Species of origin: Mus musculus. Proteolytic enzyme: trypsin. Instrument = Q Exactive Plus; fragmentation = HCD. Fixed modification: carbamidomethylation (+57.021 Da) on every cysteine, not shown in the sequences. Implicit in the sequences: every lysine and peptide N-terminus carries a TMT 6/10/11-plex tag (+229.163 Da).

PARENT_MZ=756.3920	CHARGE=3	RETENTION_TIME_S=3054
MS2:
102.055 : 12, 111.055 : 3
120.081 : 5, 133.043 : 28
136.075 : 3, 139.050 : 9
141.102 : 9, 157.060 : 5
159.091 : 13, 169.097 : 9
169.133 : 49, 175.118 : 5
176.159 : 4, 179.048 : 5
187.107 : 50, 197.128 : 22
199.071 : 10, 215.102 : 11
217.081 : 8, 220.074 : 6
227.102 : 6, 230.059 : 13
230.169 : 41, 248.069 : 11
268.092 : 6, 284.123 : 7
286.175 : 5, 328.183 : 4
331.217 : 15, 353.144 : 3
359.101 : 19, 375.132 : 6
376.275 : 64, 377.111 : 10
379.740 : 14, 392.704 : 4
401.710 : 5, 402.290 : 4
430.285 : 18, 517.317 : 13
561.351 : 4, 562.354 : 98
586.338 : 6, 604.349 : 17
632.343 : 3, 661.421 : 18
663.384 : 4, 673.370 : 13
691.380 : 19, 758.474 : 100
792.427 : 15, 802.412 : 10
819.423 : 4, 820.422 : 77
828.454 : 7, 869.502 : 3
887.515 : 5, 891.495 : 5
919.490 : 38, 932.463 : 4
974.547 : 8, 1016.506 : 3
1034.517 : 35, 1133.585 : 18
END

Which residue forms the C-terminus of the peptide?
K, that is, lysine.

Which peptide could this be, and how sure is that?
* TVSSSEVN(deam)VCSEPVWK | 0.99

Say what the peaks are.
102.055 [immonium E] | 133.043 [immonium C(cam)] | 159.091 [immonium W] | 169.097 [internal-VS-18] | 169.133 [internal-PV-28] | 187.107 [internal-VS] | 197.128 [internal-PV] | 199.071 [internal-SE-18] | 215.102 [internal-VN(deam)] | 217.081 [internal-SE] | 220.074 [internal-CS-28] | 227.102 [internal-EP] | 230.059 [internal-CS-18] | 230.169 [cleaved tag] | 248.069 [internal-CS] | 331.217 [b1] | 359.101 [internal-CSE-18] | 375.132 [internal-N(deam)VC] | 376.275 [y1] | 377.111 [internal-CSE] | 379.740 [y4(2+)] | 402.290 [a2] | 430.285 [b2] | 517.317 [b3] | 562.354 [y2] | 586.338 [b4-18] | 604.349 [b4] | 661.421 [y3] | 663.384 [a5] | 673.370 [b5-18] | 691.380 [b5] | 758.474 [y4] | 792.427 [a6] | 802.412 [b6-18] | 820.422 [b6] | 869.502 [y5-18] | 887.515 [y5] | 891.495 [a7] | 919.490 [b7] | 974.547 [y6] | 1016.506 [b8-18] | 1034.517 [b8] | 1133.585 [b9]

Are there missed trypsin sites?
No missed sites.

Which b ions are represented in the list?
b1, b2, b3, b4, b5, b6, b7, b8 and b9.

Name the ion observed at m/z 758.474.
m/z 758.474 is assigned as y4, that is, the last 4 residues (PVWK), charge 1+.